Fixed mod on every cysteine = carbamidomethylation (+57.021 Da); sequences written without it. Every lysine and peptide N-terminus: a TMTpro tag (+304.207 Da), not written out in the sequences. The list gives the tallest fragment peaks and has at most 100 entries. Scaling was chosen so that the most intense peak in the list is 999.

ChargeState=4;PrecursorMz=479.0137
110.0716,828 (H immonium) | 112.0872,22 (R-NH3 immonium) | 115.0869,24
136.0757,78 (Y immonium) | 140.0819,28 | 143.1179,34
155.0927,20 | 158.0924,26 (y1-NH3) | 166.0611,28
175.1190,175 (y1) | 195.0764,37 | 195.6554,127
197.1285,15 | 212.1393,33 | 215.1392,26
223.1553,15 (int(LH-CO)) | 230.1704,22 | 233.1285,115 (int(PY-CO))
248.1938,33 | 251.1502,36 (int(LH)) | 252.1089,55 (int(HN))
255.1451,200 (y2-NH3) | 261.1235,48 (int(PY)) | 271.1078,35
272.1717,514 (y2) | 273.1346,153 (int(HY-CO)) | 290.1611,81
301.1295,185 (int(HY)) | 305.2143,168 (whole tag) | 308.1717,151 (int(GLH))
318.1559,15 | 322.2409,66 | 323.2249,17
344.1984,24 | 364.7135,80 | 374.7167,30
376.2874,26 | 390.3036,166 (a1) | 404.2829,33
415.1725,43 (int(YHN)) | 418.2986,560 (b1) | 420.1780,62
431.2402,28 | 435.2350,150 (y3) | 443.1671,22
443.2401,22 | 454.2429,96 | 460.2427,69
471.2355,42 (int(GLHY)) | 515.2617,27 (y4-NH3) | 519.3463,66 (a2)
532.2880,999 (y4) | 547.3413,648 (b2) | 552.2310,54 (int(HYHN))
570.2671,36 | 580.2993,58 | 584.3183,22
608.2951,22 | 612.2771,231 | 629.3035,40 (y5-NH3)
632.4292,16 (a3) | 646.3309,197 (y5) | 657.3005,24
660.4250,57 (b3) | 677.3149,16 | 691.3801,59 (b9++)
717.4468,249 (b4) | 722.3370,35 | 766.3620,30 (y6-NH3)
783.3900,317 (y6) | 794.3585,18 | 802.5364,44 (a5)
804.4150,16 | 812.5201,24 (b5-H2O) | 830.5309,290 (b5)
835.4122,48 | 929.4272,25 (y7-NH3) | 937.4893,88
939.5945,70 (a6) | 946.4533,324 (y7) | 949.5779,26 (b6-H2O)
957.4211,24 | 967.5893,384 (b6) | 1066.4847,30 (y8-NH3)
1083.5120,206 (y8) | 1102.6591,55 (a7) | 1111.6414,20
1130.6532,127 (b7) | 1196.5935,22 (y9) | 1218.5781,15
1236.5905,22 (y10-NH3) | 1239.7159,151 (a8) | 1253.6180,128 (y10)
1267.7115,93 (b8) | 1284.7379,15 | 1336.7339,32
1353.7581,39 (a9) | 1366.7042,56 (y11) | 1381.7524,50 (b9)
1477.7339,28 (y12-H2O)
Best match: IELGLHYHNPYPR
Estimated probability: 99%
Calculated monoisotopic mass: 1912.0280 Da
Share of listed intensity explained: 82%
Bonds covered: 12 of 12
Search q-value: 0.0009
Protein match: LYR motif-containing protein 1 (LYRM1, A0A9F2QB70)
Location: 71-83
Taxon: Python bivittatus
Order taken from the database: none

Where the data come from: The sample is from Python bivittatus. Conditions of this sample: material: heart ventricle tissue; mixed: pooled feeding timepoints (TMT multiplex). Peptides were produced with trypsin as the protease. Acquisition was done on Q Exactive HF-X. The peak lists were processed by MaxQuant, which moves fragments of known charge to their 1+ m/z.